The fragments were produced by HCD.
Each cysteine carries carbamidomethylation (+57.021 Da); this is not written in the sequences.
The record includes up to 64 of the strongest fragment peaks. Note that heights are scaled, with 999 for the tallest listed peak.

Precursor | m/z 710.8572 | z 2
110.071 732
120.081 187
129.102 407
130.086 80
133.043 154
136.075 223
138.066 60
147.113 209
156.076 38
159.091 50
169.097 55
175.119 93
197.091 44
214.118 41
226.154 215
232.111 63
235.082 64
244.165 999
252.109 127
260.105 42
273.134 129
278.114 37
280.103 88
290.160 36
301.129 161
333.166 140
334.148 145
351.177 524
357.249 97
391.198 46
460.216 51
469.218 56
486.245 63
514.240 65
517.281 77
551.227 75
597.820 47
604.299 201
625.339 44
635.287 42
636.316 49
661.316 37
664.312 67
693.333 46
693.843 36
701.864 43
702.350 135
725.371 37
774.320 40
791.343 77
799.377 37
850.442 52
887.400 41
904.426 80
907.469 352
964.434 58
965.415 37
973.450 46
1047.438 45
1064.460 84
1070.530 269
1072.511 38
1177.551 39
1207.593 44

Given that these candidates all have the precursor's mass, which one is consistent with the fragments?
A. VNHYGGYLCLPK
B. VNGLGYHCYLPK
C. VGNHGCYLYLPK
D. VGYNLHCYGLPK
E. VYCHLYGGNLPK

Best fit: A

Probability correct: 0.99
Peaks accounted for:
110.071: imm. H
129.102: y1-H2O
130.086: y1-NH3
133.043: imm. C(cam)
136.075: imm. Y
147.113: y1
197.091: b2-NH3
214.118: b2
226.154: y2-H2O
244.165: y2
252.109: internal NH
273.134: internal HY-CO
278.114: internal YGG
301.129: internal HY
333.166: b3-H2O
334.148: b3-NH3
351.177: b3
357.249: y3
391.198: internal GGYL
486.245: a4
514.240: b4
517.281: y4
604.299: y10++
661.316: y11++
774.320: b7-NH3
791.343: b7
850.442: y7
887.400: b8-NH3
904.426: b8
907.469: y8
1047.438: b9-NH3
1064.460: b9
1070.530: y9
1177.551: b10
1207.593: y10